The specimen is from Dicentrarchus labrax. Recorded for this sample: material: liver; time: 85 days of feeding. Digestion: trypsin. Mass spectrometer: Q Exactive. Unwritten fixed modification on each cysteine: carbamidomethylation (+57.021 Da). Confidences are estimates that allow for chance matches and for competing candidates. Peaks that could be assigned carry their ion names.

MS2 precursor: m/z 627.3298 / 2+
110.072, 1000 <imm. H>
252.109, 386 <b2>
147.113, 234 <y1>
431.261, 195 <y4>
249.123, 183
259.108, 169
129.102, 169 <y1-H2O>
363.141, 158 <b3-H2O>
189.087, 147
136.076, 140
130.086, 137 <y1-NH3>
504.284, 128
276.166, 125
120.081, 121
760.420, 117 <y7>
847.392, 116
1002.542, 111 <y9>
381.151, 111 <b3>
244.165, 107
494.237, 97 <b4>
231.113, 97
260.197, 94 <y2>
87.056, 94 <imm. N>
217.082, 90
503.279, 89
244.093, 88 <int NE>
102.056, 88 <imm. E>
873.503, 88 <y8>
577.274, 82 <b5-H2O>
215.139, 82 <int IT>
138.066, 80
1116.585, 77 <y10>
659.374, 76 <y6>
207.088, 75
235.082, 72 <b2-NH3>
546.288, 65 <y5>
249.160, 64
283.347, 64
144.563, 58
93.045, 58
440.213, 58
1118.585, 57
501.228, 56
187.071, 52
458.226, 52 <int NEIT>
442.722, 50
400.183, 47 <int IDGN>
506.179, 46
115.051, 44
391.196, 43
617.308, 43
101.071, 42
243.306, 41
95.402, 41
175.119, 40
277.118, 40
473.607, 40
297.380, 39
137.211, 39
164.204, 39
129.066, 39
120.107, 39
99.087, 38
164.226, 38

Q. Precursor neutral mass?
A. First m/z − 1.00728, then × 2: 1252.645 Da.

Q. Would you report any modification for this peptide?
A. No modification to report.

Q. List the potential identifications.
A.
1. HNEITIDGNLK, 99%

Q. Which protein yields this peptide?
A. Canalicular multispecific organic anion transporter 1 (abcc2, A0A8P4K7F6), residues 1221 to 1231.

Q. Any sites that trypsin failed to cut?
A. No missed sites.